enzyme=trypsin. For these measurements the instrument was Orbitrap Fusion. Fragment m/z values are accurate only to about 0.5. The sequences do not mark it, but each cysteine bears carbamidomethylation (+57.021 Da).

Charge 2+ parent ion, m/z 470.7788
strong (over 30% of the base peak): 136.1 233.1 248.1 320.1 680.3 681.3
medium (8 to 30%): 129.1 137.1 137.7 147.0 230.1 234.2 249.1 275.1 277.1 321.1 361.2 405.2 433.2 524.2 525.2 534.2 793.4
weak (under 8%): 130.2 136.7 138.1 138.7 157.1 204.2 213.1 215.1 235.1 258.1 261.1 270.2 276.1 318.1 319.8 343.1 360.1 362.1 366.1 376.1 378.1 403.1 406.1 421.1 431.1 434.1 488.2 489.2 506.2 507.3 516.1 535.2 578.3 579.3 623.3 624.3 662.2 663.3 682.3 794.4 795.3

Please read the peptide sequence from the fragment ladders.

The neutral mass of the precursor (m/z 470.7788, 2+) is 939.543 Da.

The y-ion series, read from the C-terminus, with a start of 19.018 (water plus a proton):
y1 147.0: +128.0 = K/Q
y2 248.1: +101.1 = T
y3 361.2: +113.1 = L/I
y4 524.2: +163.0 = Y
y5 623.3: +99.1 = V
y6 680.3: +57.0 = G
y7 793.4: +113.1 = L/I
From the last y ion up to MH+: 147.2 = F

Reading from the N-terminal end, the b series starts at a proton (1.007):
b2 261.1: +260.1 = a mass that would fit E + M, or F + L/I, or L/I + M(+15.99), or P + Y
b3 318.1: +57.0 = G
b? 794.4: +476.3 = a stretch of undetermined residues
From the final b ion to the full peptide (MH+, water subtracted): 128.1 = K/Q

Peptide: FIGVYLTK | calculated mass: 939.543 Da. Note that the steps do not separate L from I or K from Q.

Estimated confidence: 0.99
Fragment matches: {"129.1": "y1-H2O", "136.1": "Y immonium", "147.0": "y1", "230.1": "y2-H2O", "233.1": "a2", "248.1": "y2", "261.1": "b2", "318.1": "b3", "343.1": "y3-H2O", "361.2": "y3", "362.1": "y3 M+1", "506.2": "y4-H2O", "524.2": "y4", "525.2": "y4 M+1", "623.3": "y5", "662.2": "y6-H2O", "680.3": "y6", "681.3": "y6 M+1", "793.4": "y7", "794.4": "b7", "795.3": "b7 M+1"}